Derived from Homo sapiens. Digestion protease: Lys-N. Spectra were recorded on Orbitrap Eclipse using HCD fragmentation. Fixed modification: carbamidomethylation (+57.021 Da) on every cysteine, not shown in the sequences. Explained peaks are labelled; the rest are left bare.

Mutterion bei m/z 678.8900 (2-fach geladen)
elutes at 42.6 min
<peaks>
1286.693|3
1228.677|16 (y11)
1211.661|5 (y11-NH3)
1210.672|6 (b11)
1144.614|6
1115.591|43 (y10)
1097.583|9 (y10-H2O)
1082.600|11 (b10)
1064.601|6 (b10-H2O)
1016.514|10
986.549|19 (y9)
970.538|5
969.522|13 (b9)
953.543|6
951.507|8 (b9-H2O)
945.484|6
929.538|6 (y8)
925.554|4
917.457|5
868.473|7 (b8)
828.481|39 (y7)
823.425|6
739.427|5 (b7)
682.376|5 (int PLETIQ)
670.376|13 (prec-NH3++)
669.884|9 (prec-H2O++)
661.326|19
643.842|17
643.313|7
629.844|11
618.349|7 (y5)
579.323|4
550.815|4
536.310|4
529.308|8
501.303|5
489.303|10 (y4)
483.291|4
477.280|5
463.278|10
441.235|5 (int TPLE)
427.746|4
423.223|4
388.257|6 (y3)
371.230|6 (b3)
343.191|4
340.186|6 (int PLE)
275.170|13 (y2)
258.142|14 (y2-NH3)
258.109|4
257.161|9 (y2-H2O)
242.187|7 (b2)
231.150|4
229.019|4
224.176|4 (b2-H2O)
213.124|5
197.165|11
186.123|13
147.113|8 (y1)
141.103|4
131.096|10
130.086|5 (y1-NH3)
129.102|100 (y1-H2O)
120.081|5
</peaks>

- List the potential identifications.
  KIEGTPLETIQK (99%)

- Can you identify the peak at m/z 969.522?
  m/z 969.522 is b9: the first 9 residues (KIEGTPLET), charge 1+.

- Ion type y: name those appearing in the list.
  y1, y2, y3, y4, y5, y7, y8, y9, y10 and y11.

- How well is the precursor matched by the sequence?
  Error -0.4 ppm vs. calculated m/z 678.8903.

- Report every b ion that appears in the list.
  b2, b3, b7, b8, b9, b10 and b11.